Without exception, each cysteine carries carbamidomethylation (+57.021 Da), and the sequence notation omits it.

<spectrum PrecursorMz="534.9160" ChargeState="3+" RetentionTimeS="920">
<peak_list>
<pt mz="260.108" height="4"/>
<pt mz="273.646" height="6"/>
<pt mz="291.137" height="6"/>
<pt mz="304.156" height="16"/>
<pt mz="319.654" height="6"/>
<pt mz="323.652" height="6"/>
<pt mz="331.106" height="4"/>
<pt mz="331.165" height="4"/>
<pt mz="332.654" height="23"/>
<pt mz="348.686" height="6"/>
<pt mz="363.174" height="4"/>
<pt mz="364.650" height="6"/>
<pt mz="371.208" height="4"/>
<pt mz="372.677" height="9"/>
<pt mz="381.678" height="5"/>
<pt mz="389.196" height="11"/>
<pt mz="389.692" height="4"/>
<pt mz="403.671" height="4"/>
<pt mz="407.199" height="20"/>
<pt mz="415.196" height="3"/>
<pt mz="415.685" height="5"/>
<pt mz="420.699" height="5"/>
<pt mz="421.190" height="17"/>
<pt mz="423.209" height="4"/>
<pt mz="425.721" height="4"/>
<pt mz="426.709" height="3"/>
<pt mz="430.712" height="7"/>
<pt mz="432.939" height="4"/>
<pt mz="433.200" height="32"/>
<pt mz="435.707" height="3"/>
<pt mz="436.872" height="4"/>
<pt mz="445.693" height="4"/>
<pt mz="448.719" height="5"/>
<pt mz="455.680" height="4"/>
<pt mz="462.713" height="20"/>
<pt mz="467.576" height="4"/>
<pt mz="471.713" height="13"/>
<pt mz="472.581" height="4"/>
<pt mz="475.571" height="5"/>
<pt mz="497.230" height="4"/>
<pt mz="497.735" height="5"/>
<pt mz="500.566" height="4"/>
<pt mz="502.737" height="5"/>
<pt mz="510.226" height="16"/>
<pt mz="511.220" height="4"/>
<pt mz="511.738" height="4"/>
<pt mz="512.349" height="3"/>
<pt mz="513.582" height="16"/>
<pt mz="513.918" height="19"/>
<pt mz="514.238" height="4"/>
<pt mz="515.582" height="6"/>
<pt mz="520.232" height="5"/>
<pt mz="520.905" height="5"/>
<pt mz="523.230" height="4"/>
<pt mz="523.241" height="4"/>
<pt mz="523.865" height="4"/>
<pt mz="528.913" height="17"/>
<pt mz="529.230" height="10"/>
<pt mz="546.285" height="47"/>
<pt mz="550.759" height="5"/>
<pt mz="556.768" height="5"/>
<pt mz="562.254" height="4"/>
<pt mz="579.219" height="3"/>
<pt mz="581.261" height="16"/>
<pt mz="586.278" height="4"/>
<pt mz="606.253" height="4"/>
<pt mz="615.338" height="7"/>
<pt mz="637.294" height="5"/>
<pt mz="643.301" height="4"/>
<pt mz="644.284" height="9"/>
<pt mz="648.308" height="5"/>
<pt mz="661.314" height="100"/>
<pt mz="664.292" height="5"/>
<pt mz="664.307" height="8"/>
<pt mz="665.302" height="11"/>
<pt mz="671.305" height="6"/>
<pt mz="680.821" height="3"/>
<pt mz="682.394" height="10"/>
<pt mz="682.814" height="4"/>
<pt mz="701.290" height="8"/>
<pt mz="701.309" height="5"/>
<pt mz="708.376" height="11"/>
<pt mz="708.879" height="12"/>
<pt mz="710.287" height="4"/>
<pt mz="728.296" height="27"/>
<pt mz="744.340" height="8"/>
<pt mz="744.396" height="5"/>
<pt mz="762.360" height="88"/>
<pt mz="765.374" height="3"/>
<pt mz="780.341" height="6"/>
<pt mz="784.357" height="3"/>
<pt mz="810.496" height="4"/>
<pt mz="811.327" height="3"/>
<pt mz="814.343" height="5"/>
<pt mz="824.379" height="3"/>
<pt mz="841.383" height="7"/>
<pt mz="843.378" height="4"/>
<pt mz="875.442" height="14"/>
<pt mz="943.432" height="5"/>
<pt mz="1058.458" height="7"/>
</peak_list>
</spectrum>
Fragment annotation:
m/z 273.646: y4++
m/z 291.137: b5++
m/z 304.156: y2
m/z 331.165: y5++
m/z 363.174: b3-H2O
m/z 364.650: b6++
m/z 372.677: y6-H2O++
m/z 381.678: y6++
m/z 415.196: y3-H2O
m/z 421.190: b7++
m/z 433.200: y3
m/z 462.713: b8-H2O++
m/z 471.713: b8++
m/z 502.737: y8-H2O++
m/z 510.226: b4
m/z 511.738: y8++
m/z 513.582: precursor-CH4SO+++
m/z 513.918: precursor-CH4SO+++ 13C
m/z 520.232: b9-H2O++
m/z 528.913: precursor-H2O+++
m/z 529.230: b9++
m/z 546.285: y4
m/z 581.261: b5
m/z 643.301: y5-H2O
m/z 644.284: y5-NH3
m/z 661.314: y5
m/z 671.305: y11-H2O++
m/z 710.287: b6-H2O
m/z 728.296: b6
m/z 744.340: y6-H2O
m/z 762.360: y6
m/z 841.383: b7
m/z 875.442: y7
Best match: N(+0.98)KHEAM(+15.99)ITDLEER (probable, 90%)
PTMs: deamidation on N1 and oxidation on M6
Precursor mass error: -5.8 ppm
Bonds covered: 8 of 12
Protein: Myosin-9 (MYH9, P35579)
Position in protein: 1023-1035
Species: Homo sapiens
Order not shown by the fragments: N1-E4, E12-R13

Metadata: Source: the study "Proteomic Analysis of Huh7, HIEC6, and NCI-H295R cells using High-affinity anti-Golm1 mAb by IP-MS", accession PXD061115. The material is from Homo sapiens. Recorded for this sample: strain: NCI-H295R; treatment: control IgG pull-down; extract: immunoprecipitation. Proteolysis was carried out with trypsin. Mass spectrometer used: Bruker Daltonics timsTOF series.